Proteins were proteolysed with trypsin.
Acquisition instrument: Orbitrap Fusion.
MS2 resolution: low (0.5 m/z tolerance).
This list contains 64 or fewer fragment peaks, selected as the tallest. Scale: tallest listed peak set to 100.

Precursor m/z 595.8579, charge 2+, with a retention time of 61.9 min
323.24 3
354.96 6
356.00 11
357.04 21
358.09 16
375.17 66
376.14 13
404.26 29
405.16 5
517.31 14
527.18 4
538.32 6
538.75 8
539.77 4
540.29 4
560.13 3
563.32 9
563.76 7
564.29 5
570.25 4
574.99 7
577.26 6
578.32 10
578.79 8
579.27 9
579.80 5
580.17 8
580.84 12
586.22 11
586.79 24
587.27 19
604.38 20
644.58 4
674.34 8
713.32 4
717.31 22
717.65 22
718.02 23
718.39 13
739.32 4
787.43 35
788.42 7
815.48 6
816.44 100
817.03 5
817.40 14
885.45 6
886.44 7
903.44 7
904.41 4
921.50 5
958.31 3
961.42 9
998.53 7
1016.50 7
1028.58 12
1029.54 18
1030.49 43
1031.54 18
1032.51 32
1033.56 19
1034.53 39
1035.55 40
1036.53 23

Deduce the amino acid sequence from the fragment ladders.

A precursor at m/z 595.8579 with charge 2+ means a neutral mass of 1189.701 Da.

y series from the C-terminal end, starting value H2O + H+ (19.018):
y? 375.17: +356.15 = a stretch of undetermined residues
y? 587.27: +212.10 = a gap that could be D + P, or L/I + V
y? 674.34: +87.07 = S
y? 787.43: +113.09 = L/I
Delta (MH+ - last y): 403.28 = V with the terminal +304.21

b series, reading in from the N-terminus, initial value a proton (1.007):
b1 404.26: +403.25 = V with the terminal +304.21
b2 517.31: +113.05 = L/I
b3 604.38: +87.07 = S
b5 816.44: +212.06 = a gap that could be D + P, or L/I + V
b6 903.44: +87.00 = S
b7 1016.50: +113.06 = L/I
Gap from the last b ion to MH+ - H2O: 156.20 = R

From these steps alone: (+304.21)-VLS<gap 212.06>SLR. I and L are not distinguished.

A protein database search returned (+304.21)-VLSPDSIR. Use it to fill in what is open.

PD weighs 212.080, for the gap of 212.06.
Calculated mass 1189.699 Da; observed 1189.701 Da.

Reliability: confident
Matched peaks:
816.44,b5
375.17,y3
787.43,y7
404.26,b1
586.79,precursor-H2O^2+
604.38,b3
587.27,y5
517.31,b2
376.14,y3 M+1
674.34,y6
903.44,b6
1016.50,b7
998.53,b7-H2O
885.45,b6-H2O
405.16,b1 M+1
904.41,b6 M+1
570.25,y5-NH3